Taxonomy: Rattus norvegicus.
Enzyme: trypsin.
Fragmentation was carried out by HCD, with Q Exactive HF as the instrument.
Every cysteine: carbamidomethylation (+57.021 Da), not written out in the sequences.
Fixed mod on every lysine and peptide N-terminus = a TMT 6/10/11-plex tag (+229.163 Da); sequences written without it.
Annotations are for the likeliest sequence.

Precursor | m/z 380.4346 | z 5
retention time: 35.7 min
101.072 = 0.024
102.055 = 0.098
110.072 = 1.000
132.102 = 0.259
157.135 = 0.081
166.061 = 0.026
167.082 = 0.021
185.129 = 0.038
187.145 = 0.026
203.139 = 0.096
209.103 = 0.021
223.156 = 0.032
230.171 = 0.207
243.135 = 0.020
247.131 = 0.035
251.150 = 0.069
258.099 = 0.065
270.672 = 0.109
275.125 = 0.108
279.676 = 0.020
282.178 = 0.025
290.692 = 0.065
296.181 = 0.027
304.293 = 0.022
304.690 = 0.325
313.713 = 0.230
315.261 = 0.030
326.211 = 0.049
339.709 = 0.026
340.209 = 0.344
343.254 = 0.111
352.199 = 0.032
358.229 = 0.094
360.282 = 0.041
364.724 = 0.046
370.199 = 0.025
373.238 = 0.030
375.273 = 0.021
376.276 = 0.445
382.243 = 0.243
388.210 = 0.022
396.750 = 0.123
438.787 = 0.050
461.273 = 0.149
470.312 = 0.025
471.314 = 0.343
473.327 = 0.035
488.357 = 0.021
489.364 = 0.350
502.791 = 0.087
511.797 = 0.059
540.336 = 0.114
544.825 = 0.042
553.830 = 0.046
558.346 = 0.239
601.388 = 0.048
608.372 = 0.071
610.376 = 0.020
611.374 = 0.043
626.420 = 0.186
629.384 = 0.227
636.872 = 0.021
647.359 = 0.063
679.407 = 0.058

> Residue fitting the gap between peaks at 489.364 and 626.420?
For a gap of 137.056, the match is histidine (H), with residue mass 137.059.

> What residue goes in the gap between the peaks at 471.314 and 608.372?
The residue matching the gap of 137.058 is histidine (H), residue mass 137.059.

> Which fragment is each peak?
101.072	immonium Q
102.055	immonium E
110.072	immonium H
157.135	internal-AL-CO
185.129	internal-AL
209.103	internal-HA
223.156	internal-IH-CO
230.171	cleaved tag
243.135	internal-LE
247.131	internal-HH-CO
251.150	internal-IH
275.125	internal-HH
304.690	b3^2
313.713	y3^2
315.261	a1
340.209	b4^2
343.254	b1
352.199	internal-TIH
376.276	y1
382.243	y4^2
388.210	internal-IHH
396.750	b5^2
438.787	y5^2
461.273	b6^2
471.314	b2
489.364	y2
502.791	b7-H2O^2
511.797	b7^2
544.825	y7-H2O^2
553.830	y7^2
608.372	b3
610.376	y8^2
626.420	y3
636.872	b9^2
679.407	b4

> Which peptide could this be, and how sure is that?
IQHALETIHHLK
Estimated confidence: confident, 99%
Other possibilities: none found

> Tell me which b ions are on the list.
b1, b2, b3, b4, b5, b6, b7 and b9.